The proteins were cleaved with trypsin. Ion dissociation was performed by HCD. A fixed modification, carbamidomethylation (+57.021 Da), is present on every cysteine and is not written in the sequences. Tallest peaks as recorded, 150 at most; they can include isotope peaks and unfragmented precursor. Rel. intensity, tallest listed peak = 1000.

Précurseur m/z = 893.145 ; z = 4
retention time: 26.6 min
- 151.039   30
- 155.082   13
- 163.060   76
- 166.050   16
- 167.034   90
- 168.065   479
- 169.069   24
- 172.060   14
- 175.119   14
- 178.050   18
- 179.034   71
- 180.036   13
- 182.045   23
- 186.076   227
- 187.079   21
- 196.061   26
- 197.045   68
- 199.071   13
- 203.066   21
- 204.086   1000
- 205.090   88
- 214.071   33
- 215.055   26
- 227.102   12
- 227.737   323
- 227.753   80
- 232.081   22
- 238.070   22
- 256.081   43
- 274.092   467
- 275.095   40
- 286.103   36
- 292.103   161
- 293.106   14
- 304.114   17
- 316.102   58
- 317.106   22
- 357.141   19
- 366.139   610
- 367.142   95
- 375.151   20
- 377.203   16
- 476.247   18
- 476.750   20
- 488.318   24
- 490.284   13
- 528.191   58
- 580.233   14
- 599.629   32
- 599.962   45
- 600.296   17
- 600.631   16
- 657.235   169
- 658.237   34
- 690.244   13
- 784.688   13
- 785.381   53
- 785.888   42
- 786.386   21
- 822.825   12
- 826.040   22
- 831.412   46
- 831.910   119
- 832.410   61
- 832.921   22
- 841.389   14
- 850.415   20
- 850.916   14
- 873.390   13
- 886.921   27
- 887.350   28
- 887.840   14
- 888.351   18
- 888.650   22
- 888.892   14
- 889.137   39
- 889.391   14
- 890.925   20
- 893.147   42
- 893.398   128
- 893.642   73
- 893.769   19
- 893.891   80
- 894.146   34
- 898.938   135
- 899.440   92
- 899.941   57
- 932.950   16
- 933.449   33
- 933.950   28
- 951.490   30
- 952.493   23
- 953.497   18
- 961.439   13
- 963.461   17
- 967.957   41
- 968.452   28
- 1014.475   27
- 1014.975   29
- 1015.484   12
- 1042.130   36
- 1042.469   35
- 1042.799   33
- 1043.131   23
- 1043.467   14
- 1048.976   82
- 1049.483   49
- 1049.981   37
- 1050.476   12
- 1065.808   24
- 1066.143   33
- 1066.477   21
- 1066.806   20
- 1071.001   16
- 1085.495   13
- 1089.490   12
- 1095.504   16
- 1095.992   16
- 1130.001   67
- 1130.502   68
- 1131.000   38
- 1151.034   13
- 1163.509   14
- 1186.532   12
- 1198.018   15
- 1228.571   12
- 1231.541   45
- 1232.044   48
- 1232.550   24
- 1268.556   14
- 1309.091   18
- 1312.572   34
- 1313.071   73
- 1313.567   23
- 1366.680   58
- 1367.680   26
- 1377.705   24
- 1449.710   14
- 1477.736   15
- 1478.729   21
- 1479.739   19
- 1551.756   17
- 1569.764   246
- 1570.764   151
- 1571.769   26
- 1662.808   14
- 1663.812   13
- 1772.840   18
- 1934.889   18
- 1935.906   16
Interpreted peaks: 175.12 [y1] | 488.32 [y4] | 850.42 [y15^2] | 898.94 [y16^2] | 599.63 [y16^3] | 963.46 [y17^2] | 1071.00 [y19^2] | 1228.57 [y22^2] | 1042.13 [y29^3] | 1065.81 [y30^3] | 1089.49 [y31^3] | 203.07 [b2] | 304.11 [b3] | 375.15 [b4] | 822.83 [b17^2] | 887.35 [b18^2] | 286.10 [b3-H2O] | 357.14 [b4-H2O] | 888.65 [precursor-H2O^4] | 888.89 [precursor-NH3^4] | 893.15 [precursor^4] | 599.96 [y16^3 M+1] | 600.30 [y16^3 M+2] | 600.63 [y16^3 M+3] | 850.92 [y15^2 M+1] | 889.14 [precursor-NH3^4 M+1] | 889.39 [precursor-NH3^4 M+2] | 893.40 [precursor^4 M+1] | 893.64 [precursor^4 M+2] | 893.89 [precursor^4 M+3] | 899.44 [y16^2 M+1] | 899.94 [y16^2 M+2] | 1042.47 [y29^3 M+1] | 1042.80 [y29^3 M+2] | 1043.13 [y29^3 M+3] | 1066.14 [y30^3 M+1] | 1066.48 [y30^3 M+2] | 1066.81 [y30^3 M+3]
Putative peptide: SDTAAGGECAGHDSLSQEPPGCSNQRPAEDLTVR (0.90)
Modifications: only the fixed ones
Elemental formula: C141H225N47O58S2
Explained intensity: 16%
Backbone bonds with an ion: 11 of 33
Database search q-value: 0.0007
Observed mass: 3568.551 Da
Order not fixed by the main ion series: S1-D2, G6-H12, D13-L15, S16-Q17, P20-D30, L31-V33